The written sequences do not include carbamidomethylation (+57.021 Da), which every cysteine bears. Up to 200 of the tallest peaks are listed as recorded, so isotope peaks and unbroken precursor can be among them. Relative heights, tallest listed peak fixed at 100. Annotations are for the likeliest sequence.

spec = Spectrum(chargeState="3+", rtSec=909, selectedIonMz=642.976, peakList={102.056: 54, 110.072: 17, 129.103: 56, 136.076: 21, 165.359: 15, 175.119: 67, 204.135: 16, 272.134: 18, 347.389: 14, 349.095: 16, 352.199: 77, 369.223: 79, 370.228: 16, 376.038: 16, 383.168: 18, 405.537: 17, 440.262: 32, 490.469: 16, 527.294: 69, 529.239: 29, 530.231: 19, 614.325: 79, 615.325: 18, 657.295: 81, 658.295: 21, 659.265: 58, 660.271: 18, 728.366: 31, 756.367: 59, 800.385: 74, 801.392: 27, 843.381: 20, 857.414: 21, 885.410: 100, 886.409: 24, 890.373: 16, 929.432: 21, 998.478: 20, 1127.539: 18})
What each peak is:
885.41  b7
657.30  b5
369.22  y3
614.33  y6
352.20  y3-NH3
800.39  y8
527.29  y5
175.12  y1
756.37  b6
102.06  imm. E
440.26  y4
728.37  a6
529.24  b4
801.39  y8 13C
886.41  b7 13C
929.43  y9
658.30  b5 13C
857.41  a7
998.48  b8
615.33  y6 13C
383.17  b3-NH3
272.13  b2
1127.54  b9
370.23  y3 13C
Candidate: RDQEQVELEGESSAPPR
Estimated confidence: 0.99
Close rivals: none in contention
Molecular formula: C78H127N25O32; Matched intensity: 76%; Protein: DET1- and DDB1-associated protein 1 (DDA1, Q9BW61); Position in protein: 72-88; Organism: Homo sapiens; Observed mass: 1925.906 Da

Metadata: Material from Homo sapiens was analysed. Recorded for this sample: strain: HUVEC (primary human umbilical vein endothelial cells); material: endothelial cells; treatment: interleukin 1-beta; extract: cytoplasmic fraction; method: Q Exactive, data-dependent acquisition, label-free. Proteins were proteolysed with trypsin. Method used for fragmentation: HCD.